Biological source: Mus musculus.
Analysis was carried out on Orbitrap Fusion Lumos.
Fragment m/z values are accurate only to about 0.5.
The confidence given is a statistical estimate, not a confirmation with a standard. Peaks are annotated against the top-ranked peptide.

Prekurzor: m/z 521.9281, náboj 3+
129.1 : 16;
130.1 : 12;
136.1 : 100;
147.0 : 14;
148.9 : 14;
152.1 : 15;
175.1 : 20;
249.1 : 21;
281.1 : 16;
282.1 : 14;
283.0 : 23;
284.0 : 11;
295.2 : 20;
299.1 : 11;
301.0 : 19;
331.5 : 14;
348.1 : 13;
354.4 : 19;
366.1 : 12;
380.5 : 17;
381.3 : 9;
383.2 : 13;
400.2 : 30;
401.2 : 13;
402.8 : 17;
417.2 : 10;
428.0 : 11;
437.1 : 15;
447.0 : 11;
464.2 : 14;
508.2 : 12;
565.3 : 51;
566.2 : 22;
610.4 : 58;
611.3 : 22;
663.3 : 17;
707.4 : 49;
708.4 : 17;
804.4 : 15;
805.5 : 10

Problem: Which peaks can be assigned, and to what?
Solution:
y3^2 152.1
y1 175.1
b3-H3PO4 295.2
y7^2 354.4
b4-H3PO4 366.1
b7^2 or b8-H3PO4^2 380.5
y4-NH3 383.2
y4 400.2
y8^2 402.8
b4 464.2
b6-H3PO4 565.3
b6-H3PO4 iso1 566.2
y6 610.4
y6 iso1 611.3
b6 663.3
y7 707.4
y7 iso1 708.4
y8 804.4

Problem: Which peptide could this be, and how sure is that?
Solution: S(+79.97)PQAAQPPPPLPGAR
Posterior probability: 0.99
Other possibilities: -

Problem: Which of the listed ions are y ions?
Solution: y1, y3, y4, y6, y7 and y8.

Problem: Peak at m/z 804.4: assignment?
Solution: m/z 804.4 is labelled y8, which refers to the last 8 residues (PPPLPGAR), charge 1+.

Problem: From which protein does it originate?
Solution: Potassium/sodium hyperpolarization-activated cyclic nucleotide-gated channel 4 (Hcn4, O70507), residues 936 to 950.

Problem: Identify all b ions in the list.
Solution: b4 and b6.